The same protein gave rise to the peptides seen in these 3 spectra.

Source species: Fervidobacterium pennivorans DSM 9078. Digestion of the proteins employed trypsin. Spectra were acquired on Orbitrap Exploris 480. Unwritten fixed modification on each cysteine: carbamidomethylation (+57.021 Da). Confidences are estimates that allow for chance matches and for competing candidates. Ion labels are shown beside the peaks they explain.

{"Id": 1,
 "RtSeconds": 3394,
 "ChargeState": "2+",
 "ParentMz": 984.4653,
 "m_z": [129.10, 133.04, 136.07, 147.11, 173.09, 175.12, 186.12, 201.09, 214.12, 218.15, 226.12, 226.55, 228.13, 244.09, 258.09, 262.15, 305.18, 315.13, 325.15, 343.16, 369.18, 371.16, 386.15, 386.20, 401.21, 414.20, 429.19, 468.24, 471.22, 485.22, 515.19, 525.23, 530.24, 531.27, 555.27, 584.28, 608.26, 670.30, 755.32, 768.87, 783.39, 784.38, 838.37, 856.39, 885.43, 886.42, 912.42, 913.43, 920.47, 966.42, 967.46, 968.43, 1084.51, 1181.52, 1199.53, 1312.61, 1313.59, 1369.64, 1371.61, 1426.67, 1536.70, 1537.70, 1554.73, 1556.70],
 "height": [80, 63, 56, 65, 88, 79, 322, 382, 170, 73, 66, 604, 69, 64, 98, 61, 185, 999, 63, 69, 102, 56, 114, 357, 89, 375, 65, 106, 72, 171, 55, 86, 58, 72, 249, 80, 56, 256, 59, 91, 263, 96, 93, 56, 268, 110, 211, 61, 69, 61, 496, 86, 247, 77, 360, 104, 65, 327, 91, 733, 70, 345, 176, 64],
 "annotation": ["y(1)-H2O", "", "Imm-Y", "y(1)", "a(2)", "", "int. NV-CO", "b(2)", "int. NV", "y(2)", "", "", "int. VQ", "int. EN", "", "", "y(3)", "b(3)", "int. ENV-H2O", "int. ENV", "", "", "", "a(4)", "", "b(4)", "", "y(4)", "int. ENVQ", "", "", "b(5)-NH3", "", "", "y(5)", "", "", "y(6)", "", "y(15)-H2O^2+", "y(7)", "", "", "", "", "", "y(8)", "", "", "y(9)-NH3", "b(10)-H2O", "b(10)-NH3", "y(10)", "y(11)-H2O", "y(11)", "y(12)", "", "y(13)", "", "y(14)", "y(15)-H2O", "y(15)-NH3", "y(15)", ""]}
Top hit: AENVQGGLDTAEIDSYSAK
Certainty: 99%
Close rivals: nothing close

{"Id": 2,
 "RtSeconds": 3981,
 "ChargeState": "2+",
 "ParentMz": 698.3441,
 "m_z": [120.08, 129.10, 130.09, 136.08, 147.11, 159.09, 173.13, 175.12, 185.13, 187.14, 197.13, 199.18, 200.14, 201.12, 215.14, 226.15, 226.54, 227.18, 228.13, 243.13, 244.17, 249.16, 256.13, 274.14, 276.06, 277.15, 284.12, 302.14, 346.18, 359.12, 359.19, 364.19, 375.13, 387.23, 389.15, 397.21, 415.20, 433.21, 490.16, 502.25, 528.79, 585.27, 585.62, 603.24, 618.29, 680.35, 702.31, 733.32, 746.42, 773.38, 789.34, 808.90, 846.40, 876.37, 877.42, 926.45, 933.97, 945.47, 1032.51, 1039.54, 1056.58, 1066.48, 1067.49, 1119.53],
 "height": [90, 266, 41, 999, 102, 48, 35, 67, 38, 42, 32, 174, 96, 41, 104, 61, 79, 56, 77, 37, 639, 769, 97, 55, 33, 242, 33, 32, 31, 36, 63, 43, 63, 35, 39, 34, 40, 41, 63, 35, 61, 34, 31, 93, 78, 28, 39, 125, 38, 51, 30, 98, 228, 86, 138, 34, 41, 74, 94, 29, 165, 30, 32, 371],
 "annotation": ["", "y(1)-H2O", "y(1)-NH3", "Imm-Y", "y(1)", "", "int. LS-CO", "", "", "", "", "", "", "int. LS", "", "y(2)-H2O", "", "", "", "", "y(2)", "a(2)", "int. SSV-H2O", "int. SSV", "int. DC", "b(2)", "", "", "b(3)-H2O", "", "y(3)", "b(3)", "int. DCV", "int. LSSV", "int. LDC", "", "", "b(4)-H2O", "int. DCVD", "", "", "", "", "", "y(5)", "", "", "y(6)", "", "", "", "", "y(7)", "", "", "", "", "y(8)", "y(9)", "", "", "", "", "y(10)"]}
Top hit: YLSSVLDCVDPK
Certainty: 99%
Close rivals: nothing close

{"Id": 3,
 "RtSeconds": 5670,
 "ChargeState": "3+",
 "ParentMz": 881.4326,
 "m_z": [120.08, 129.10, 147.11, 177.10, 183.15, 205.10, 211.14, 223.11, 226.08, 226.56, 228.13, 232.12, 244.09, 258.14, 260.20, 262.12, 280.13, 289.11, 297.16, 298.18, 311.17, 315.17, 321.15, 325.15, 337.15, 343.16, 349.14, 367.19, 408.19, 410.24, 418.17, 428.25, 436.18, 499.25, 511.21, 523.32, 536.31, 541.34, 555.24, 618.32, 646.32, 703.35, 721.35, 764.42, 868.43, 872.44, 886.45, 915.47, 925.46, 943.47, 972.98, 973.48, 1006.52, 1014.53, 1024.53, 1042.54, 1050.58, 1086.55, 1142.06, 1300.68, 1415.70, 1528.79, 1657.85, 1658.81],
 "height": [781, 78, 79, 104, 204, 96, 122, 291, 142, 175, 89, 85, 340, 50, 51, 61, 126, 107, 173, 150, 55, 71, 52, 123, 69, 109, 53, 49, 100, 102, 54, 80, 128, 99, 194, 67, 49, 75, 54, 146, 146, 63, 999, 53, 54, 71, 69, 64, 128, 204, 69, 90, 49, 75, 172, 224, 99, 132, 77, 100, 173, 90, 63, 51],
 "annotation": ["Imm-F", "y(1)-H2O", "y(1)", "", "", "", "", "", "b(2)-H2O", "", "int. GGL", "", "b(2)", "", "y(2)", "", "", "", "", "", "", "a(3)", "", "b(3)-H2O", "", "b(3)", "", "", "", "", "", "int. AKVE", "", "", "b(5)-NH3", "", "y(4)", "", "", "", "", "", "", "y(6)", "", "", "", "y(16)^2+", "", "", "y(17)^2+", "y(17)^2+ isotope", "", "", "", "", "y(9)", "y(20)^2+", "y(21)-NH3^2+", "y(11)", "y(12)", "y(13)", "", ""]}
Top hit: ENVQGGLDTAEIDSYSAKVEEFLK
Certainty: 99%
Close rivals: nothing close

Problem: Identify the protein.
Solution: Glucose-6-phosphate isomerase (pgi, H9UDI4).

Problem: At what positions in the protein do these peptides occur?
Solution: AENVQGGLDTAEIDSYSAK (11-29), ENVQGGLDTAEIDSYSAKVEEFLK (12-35), YLSSVLDCVDPK (118-129).

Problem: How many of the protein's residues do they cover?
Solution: Coverage by residue: 37 of 453 (8%).